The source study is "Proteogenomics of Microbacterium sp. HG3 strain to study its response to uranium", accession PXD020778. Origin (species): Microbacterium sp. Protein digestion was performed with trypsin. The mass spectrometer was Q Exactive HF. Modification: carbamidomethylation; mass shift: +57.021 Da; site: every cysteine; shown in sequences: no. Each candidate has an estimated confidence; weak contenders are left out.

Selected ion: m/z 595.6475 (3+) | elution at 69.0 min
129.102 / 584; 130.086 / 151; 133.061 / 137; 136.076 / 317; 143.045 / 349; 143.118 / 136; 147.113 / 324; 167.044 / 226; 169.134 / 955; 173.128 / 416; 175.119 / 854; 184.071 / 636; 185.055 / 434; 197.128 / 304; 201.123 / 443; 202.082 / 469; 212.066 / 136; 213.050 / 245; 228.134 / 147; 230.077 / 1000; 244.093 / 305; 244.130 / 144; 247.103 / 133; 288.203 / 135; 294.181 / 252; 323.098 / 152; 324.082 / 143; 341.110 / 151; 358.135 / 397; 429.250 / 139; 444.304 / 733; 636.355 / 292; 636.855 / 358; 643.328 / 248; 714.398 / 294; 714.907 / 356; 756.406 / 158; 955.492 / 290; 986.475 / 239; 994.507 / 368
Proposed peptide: NDQGVSLVDQAVDRLR (fairly confident, 90%)
Mods: none | Elemental formula: C73H125N25O27 | Theoretical neutral mass: 1783.9177 Da | Error: +1.7 ppm | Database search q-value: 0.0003 | Precursor neutral mass: 1783.921 Da
Interpreted peaks:
129.102 / 584 ?; 130.086 / 151 ?; 133.061 / 137 ?; 136.076 / 317 ?; 143.045 / 349 ?; 143.118 / 136 ?; 147.113 / 324 ?; 167.044 / 226 ?; 169.134 / 955 ?; 173.128 / 416 ?; 175.119 / 854 y_1; 184.071 / 636 ?; 185.055 / 434 ?; 197.128 / 304 ?; 201.123 / 443 ?; 202.082 / 469 a_2; 212.066 / 136 b_2-H2O; 213.050 / 245 b_2-NH3; 228.134 / 147 ?; 230.077 / 1000 b_2; 244.093 / 305 ?; 244.130 / 144 int(GVS); 247.103 / 133 ?; 288.203 / 135 y_2; 294.181 / 252 ?; 323.098 / 152 ?; 324.082 / 143 ?; 341.110 / 151 b_3-NH3; 358.135 / 397 b_3; 429.250 / 139 y_7²⁺; 444.304 / 733 y_3; 636.355 / 292 y_11²⁺; 636.855 / 358 y_11²⁺ 13C; 643.328 / 248 ?; 714.398 / 294 y_13²⁺; 714.907 / 356 y_13²⁺ 13C; 756.406 / 158 ?; 955.492 / 290 y_8-NH3; 986.475 / 239 ?; 994.507 / 368 ?